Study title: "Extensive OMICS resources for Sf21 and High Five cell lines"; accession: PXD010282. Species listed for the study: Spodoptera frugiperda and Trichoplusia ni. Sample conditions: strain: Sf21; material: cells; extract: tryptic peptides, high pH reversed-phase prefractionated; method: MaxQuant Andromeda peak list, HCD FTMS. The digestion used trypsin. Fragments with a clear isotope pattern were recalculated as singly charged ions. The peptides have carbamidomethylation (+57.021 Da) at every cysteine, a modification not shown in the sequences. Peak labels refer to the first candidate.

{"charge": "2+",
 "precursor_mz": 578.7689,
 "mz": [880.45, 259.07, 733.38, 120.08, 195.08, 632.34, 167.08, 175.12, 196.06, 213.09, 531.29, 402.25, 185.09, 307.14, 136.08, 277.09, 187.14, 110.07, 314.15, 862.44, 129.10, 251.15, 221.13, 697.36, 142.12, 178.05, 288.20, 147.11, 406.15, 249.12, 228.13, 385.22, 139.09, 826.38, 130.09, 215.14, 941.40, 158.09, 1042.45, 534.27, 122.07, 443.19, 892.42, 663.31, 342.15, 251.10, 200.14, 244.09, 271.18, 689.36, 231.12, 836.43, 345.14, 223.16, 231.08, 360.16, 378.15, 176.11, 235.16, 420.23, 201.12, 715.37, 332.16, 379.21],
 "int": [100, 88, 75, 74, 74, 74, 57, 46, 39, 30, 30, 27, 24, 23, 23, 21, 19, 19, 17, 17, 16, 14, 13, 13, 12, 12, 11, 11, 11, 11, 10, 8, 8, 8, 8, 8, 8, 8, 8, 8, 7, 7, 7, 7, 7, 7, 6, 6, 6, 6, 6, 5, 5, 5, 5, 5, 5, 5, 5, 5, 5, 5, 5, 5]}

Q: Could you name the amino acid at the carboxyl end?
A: R, that is, arginine.

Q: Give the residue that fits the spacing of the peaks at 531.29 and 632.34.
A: For a gap of 101.05, the match is threonine (T), with residue mass 101.05.

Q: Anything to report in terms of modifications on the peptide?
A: Yes, oxidation on M2.

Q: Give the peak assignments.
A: 175.12 y1 +R, 288.20 y2 +I, 402.25 y3 +N, 531.29 y4 +E, 632.34 y5 +T, 733.38 y6 +T, 880.45 y7 +F, 277.09 b2 +EM[+15.9949], 158.09 y1-NH3, 271.18 y2-NH3, 385.22 y3-NH3, 715.37 y6-H2O, 862.44 y7-H2O, 213.09 b2-CH4SO, 259.07 b2-H2O, 360.16 b3-CH4SO, 406.15 b3-H2O, 200.14 internal-NI-CO, 221.13 internal-FT-CO, 228.13 internal-NI, 244.09 internal-EN, 249.12 internal-FT, 345.14 internal-TEN, 120.08 immonium F

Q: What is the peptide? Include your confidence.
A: EM[+15.9949]FTTENIR, 99%

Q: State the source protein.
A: SFRICE_000182 (SFRICE_000182, A0A2H1W247, Spodoptera frugiperda), residues 111 to 119 (other genes whose proteins hold it: 1).

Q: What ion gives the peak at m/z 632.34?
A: The ion y5 gives the peak at m/z 632.34; it corresponds to the last 5 residues (TENIR), charge 1+.